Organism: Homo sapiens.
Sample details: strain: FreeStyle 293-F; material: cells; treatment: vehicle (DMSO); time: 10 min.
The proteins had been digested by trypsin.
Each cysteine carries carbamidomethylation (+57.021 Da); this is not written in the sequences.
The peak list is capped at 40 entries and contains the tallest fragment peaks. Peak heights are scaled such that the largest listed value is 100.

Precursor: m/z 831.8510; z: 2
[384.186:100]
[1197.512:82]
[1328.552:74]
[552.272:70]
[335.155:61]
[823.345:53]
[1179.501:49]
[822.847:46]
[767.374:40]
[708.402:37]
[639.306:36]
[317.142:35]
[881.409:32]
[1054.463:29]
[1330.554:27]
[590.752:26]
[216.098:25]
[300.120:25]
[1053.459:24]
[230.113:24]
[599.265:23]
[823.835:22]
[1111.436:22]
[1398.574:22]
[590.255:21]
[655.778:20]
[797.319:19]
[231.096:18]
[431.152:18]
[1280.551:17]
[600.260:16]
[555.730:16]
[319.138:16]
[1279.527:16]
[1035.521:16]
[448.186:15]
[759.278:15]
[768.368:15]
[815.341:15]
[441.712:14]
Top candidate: APNTPASGANGDGSMSQT (90%)
Monoisotopic mass: 1661.6951 Da | Error: -4.6 ppm | Intensity explained: 70% | From protein: Protease 1 (P15636) | Protein positions: 287-304 | Neutral mass: 1661.687 Da | Peptide ends: one end was not made by the enzyme | Order taken from the database: A1-T4, P5-A6, G8-A9, G11-D12, G13-S14, S16-T18
Ion assignments:
[384.186:100] b4
[1197.512:82] b14
[1328.552:74] b15
[552.272:70] b6
[335.155:61] y3
[823.345:53] p-NH3++
[1179.501:49] b14-H2O
[822.847:46] p-H2O++
[767.374:40] b9
[708.402:37] ?
[639.306:36] b7
[317.142:35] y3-H2O
[881.409:32] b10
[1054.463:29] b12 iso1
[1330.554:27] ?
[590.752:26] ?
[216.098:25] int(NT)
[300.120:25] ?
[1053.459:24] b12
[230.113:24] y2-H2O
[599.265:23] ?
[823.835:22] ?
[1111.436:22] y12
[1398.574:22] b16-NH3
[590.255:21] ?
[655.778:20] ?
[797.319:19] ?
[231.096:18] y2-NH3
[431.152:18] ?
[1280.551:17] ?
[600.260:16] ?
[555.730:16] ?
[319.138:16] ?
[1279.527:16] y14
[1035.521:16] ?
[448.186:15] y4-H2O
[759.278:15] ?
[768.368:15] ?
[815.341:15] ?
[441.712:14] ?